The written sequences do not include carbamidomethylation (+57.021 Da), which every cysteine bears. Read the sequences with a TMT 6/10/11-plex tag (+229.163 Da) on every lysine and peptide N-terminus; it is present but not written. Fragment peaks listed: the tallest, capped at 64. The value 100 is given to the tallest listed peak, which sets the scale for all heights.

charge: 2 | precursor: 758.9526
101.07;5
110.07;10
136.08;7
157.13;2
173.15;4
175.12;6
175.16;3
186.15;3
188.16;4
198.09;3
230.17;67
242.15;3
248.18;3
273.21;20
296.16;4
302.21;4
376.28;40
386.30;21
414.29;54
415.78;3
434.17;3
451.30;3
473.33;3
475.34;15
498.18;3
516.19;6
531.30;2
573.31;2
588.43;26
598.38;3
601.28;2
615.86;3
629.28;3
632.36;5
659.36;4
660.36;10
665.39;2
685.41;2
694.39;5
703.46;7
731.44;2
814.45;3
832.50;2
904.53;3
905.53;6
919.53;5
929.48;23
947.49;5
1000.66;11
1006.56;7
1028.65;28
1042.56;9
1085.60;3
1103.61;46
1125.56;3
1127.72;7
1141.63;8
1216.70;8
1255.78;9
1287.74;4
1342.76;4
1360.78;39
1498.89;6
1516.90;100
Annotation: 230.17 [cleaved tag], 273.21 [a1], 376.28 [y1], 386.30 [a2], 414.29 [b2], 475.34 [y2], 516.19 [int(PSSED)], 588.43 [y3], 598.38 [b4], 629.28 [int(PSSEDL)], 685.41 [b5], 703.46 [y4], 814.45 [b6], 832.50 [y5], 919.53 [y6], 929.48 [b7], 1006.56 [y7], 1042.56 [b8], 1085.60 [y8-H2O], 1103.61 [y8], 1141.63 [b9], 1216.70 [y9], 1516.90 [parent]
Putative peptide: ALPSSEDLVK 0.99
Chemical formula: C62[13C]8H119N13[15N]2O21
Monoisotopic mass: 1515.8914 Da
Matched intensity: 67%
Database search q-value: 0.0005
Neutral mass: 1515.891 Da
Order taken from the database: none

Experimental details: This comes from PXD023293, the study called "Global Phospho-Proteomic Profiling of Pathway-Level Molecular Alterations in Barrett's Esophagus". Taxonomy: Homo sapiens. The sample: material: esophageal biopsy; multiplexed: Barrett's esophagus, paired adjacent normal and non-Barrett's control biopsies. Digested with trypsin. MS used: Q Exactive HF-X. Fragment m/z values are singly charged equivalents where a charge could be assigned, and as recorded otherwise.